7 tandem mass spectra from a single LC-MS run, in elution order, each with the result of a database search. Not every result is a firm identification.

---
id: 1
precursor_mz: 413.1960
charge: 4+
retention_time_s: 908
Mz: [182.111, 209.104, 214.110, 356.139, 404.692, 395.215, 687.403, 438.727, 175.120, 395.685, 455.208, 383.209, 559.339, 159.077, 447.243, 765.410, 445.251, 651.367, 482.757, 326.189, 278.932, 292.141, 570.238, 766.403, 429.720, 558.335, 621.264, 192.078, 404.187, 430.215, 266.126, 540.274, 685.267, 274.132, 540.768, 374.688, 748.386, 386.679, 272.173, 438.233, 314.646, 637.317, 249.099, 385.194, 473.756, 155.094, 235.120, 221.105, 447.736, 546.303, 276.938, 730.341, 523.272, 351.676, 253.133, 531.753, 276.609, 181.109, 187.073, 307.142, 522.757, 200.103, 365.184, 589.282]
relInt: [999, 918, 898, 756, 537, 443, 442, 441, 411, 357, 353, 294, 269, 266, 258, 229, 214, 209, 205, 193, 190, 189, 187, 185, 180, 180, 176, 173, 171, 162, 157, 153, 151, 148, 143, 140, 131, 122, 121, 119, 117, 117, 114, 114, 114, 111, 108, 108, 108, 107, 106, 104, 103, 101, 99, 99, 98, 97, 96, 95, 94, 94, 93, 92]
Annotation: y5 = 651.367, y5++ = 326.189, y6 +N = 765.410, y6++ = 383.209, y7++ +Q = 447.243, y8++ +A = 482.757, y9++ +D = 540.274, b2 +AH = 209.104, b3 +M(+15.99) = 356.139, b4 +V = 455.208, b5 +D = 570.238, b6 +D = 685.267, y6-NH3 = 748.386, y7-NH3++ = 438.727, y9-NH3++ = 531.753, y10-NH3++ = 589.282, b3-CH4SO = 292.141, b6-CH4SO = 621.264, a2 = 181.109, internal NNR = 385.194
Proposed peptide: AHM(+15.99)VDDAQNNRPHK selected as M+1
Chance of being right: 99%
PTMs: oxidation on M3; Elemental formula: C66H105N25O23S; Calculated monoisotopic mass: 1647.7536 Da; Bonds covered: 8 of 13; Residues the ladder does not order: A1-H2, N10-K14

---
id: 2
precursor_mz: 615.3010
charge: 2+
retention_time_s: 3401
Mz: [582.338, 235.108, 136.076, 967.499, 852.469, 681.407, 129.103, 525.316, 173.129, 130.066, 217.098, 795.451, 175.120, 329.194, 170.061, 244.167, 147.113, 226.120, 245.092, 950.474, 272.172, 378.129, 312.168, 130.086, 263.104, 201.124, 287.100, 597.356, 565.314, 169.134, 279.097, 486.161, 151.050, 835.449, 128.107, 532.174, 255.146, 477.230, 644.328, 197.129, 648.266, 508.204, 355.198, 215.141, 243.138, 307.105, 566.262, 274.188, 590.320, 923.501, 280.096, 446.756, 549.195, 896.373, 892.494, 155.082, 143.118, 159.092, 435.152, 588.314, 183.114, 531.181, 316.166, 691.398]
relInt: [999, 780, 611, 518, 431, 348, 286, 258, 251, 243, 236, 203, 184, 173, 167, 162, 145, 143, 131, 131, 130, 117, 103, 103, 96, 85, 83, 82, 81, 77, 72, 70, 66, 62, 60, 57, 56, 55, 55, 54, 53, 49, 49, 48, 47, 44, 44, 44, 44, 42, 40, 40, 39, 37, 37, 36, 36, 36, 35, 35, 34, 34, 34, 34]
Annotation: y1 +R = 175.120, y2 +P = 272.172, y3 +G = 329.194, y5 +PV = 525.316, y6 +G = 582.338, y7 +V = 681.407, y8 +N = 795.451, y9 +G = 852.469, y10 +D = 967.499, b2 +(+42.01)-GY = 263.104, b3 +D = 378.129, b4 +G = 435.152, b5 +N = 549.195, b6 +V = 648.266, y2-NH3 = 255.146, y3-NH3 = 312.168, y6-NH3 = 565.314, y9-NH3 = 835.449, y10-NH3 = 950.474, b2-H2O = 245.092, b5-H2O = 531.181, b5-NH3 = 532.174, a2 = 235.108, internal GP = 155.082, internal PV-CO = 169.134, internal PV = 197.129, internal YD = 279.097, internal DGN = 287.100, immonium Y = 136.076
Proposed peptide: (+42.01)-GYDGNVGPVGPR
Chance of being right: 70%
Other possibilities: something else 30%

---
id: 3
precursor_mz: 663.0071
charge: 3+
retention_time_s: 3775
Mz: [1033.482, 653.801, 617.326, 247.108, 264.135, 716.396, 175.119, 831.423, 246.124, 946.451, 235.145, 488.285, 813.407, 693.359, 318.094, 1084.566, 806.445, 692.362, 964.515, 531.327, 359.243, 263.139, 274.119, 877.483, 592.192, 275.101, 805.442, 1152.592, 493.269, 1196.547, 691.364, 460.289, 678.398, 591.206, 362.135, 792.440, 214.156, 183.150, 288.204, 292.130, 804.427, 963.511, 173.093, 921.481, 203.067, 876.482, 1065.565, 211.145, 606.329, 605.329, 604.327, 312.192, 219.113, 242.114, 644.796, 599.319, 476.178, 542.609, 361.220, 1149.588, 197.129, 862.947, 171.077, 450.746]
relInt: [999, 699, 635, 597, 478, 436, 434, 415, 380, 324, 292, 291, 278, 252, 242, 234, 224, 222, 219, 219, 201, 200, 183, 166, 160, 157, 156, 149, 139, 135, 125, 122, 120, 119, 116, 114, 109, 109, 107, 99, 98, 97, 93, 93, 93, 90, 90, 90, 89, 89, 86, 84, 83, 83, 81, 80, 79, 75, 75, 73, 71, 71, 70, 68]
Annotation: y1 +R = 175.119, y3 +VS = 361.220, y4 +V = 460.289, y5 +A = 531.327, y6 +F = 678.398, y7 +N = 792.440, y8 +E = 921.481, y10 +LD = 1149.588, y15++ = 813.407, y15+++ = 542.609, y16++ +V = 862.947, b2 +VY = 263.139, a2 = 235.145
Proposed peptide: VYVHD(-18.01)GGKLDENFAVVSR
Chance of being right: 75%
Other possibilities: VYVHDGGKLD(-18.01)ENFAVVSR 10%; something else 15%

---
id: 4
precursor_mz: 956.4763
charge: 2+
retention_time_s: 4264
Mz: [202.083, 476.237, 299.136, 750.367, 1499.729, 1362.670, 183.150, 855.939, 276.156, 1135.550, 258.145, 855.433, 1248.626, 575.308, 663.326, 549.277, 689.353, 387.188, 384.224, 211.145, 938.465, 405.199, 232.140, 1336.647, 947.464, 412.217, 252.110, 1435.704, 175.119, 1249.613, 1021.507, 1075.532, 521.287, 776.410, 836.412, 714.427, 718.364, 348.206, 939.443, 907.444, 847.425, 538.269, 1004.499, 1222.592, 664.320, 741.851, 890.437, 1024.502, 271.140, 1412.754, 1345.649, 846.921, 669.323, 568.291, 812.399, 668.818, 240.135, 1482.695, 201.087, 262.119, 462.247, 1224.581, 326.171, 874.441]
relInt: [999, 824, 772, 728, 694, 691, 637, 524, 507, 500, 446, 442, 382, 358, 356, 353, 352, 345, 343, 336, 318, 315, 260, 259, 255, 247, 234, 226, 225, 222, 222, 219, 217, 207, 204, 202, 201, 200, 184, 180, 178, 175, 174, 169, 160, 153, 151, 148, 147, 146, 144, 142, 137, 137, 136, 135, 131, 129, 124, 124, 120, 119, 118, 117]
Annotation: y2 +EK = 276.156, y3 +E = 405.199, y4 +A = 476.237, y5 +V = 575.308, y6 +N = 689.353, y7 +F = 836.412, y8 +A = 907.444, y9 +N = 1021.507, y10 +N = 1135.550, y11 +L = 1248.626, y12 +N = 1362.670, y13 +H = 1499.729, y13++ = 750.367, y15++ +PI = 855.433, b2 +SN = 202.083, b3 +P = 299.136, b4 +I = 412.217, b5 +H = 549.277, b6 +N = 663.326, b7 +L = 776.410, b8 +N = 890.437, b9 +N = 1004.499, b10 +A = 1075.532, b10++ = 538.269, b11 +F = 1222.592, b12 +N = 1336.647, b12++ = 668.818, b13 +V = 1435.704, b13++ = 718.364, y2-H2O = 258.145, y3-H2O = 387.188, y12-NH3 = 1345.649, y13-NH3 = 1482.695, y13-NH3++ = 741.851, y15-NH3++ = 846.921, a3 = 271.140, a4 = 384.224, a5 = 521.287, precursor-NH3++ = 947.464, internal PI-CO = 183.150, internal AE = 201.087, internal PI = 211.145, internal HN = 252.110, internal FN = 262.119, internal PIH = 348.206, internal NPIH = 462.247, b12++ M+1 = 669.323, y15-NH3++ M+1 = 847.425, y15++ M+1 = 855.939
Proposed peptide: SNPIHNLNNAFNVAEEK selected as M+1
Chance of being right: 99%
PTMs: none; Elemental formula: C82H127N25O28; Calculated monoisotopic mass: 1909.9282 Da; Bonds covered: 14 of 16; Residues the ladder does not order: S1-N2, E16-K17

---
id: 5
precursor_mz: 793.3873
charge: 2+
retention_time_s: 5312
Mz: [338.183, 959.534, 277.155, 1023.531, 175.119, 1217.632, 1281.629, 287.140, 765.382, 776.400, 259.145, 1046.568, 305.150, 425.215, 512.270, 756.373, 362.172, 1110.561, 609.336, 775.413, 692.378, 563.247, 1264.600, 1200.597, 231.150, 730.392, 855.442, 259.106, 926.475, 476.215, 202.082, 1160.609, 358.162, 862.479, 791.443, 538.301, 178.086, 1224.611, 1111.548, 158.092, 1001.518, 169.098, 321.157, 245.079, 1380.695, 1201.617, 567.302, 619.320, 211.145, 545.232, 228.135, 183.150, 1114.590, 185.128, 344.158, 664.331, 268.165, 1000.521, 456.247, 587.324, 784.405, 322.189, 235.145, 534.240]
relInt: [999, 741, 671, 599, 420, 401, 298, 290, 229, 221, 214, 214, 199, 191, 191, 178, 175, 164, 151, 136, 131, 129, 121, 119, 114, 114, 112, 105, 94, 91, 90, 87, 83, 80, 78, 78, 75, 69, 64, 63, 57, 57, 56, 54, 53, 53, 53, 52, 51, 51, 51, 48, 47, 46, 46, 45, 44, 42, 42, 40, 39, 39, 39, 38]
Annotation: y1 +R = 175.119, y2 +Y = 338.183, y3 +S = 425.215, y4 +L = 538.301, y5 +A = 609.336, y6 +M(+15.99) = 756.373, y7 +V = 855.442, y8 +A = 926.475, y9 +P = 1023.531, y9++ = 512.270, y10 +S = 1110.561, y11 +N = 1224.611, y12 +G = 1281.629, b2 +(+42.01)-VY = 305.150, b3 +G = 362.172, b4 +N = 476.215, b5 +S = 563.247, y1-NH3 = 158.092, y2-NH3 = 321.157, y6-CH4SO = 692.378, y7-CH4SO = 791.443, y8-CH4SO = 862.479, y9-CH4SO = 959.534, y10-CH4SO = 1046.568, y11-CH4SO = 1160.609, y12-CH4SO = 1217.632, y12-NH3 = 1264.600, y13-CH4SO = 1380.695, b2-H2O = 287.140, b3-H2O = 344.158, b5-H2O = 545.232, a2 = 277.155, internal PA = 169.098, internal AL = 185.128, internal NS = 202.082, internal GNS = 259.106, internal PAV = 268.165
Proposed peptide: (+42.01)-VYGNSPAVM(+15.99)ALSYR
Chance of being right: 80%
Other possibilities: something else 20%

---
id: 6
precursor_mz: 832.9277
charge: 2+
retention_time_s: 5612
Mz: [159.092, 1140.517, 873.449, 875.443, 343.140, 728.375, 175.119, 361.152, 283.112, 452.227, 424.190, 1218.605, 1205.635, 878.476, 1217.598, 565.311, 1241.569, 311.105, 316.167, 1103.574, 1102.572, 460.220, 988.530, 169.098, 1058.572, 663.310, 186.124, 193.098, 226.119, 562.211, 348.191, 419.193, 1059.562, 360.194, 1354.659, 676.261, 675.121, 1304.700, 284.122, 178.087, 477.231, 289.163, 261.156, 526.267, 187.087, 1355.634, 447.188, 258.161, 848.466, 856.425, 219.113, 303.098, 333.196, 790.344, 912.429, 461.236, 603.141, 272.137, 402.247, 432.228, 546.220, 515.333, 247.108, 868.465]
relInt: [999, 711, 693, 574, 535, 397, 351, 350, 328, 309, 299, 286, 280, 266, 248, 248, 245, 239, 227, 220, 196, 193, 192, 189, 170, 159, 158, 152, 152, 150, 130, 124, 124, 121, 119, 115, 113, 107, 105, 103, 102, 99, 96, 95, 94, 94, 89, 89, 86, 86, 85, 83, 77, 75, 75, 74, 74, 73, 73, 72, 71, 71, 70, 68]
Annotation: y2 +NK = 261.156, y3 +S = 348.191, y4 +E = 477.231, y5 +W = 663.310, y7 +PL = 873.449, y8 +K(+57.02) = 1058.572, y9 +F = 1205.635, y10 +V = 1304.700, b3 +SSW = 361.152, b4 +V = 460.220, y7-NH3 = 856.425, b3-H2O = 343.140, a4 = 432.228, internal PLWE = 526.267, immonium W = 159.092
Proposed peptide: SSWVFK(+57.02)PLWESNK
Chance of being right: 90%
PTMs: carbamidomethylation on K6; Elemental formula: C79H113N19O21; Calculated monoisotopic mass: 1663.8358 Da; Bonds covered: 8 of 12; Residues the ladder does not order: S1-W3, P7-L8, N12-K13

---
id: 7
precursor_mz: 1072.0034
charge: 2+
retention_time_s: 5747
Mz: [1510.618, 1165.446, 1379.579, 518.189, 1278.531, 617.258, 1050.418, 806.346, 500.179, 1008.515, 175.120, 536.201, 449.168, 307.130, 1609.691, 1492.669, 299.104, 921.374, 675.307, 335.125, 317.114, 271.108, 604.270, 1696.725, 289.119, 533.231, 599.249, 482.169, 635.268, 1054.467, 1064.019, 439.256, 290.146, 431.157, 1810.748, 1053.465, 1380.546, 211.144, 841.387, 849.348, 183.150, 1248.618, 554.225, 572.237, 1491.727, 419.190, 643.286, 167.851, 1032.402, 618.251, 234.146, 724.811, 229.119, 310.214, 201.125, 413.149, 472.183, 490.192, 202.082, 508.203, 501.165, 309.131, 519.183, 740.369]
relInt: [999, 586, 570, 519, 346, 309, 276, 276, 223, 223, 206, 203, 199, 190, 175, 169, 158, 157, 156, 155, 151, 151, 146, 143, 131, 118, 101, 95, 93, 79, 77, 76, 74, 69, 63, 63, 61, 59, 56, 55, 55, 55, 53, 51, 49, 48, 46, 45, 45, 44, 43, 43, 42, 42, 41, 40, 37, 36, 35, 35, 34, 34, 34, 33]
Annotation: y1 +R = 175.120, y2 +D = 290.146, y3 +E = 419.190, y6-NH3 = 617.258, b13-NH3 = 1491.727
Proposed peptide: ARMEALSQAQERHGSAEDR selected as M+1
Chance of being right: 20%
Other possibilities: DIVQHFYFGDDEVTIESK selected as M+1 15%; something else 65%

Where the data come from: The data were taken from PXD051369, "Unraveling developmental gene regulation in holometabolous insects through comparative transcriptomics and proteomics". Sample from Bombyx mori. Conditions of this sample: material: whole animal; time: pupa, day 3 post-pupation; stage: pupa. Digestion was done with trypsin. Note that the data were acquired on Orbitrap Exploris 480 with HCD fragmentation.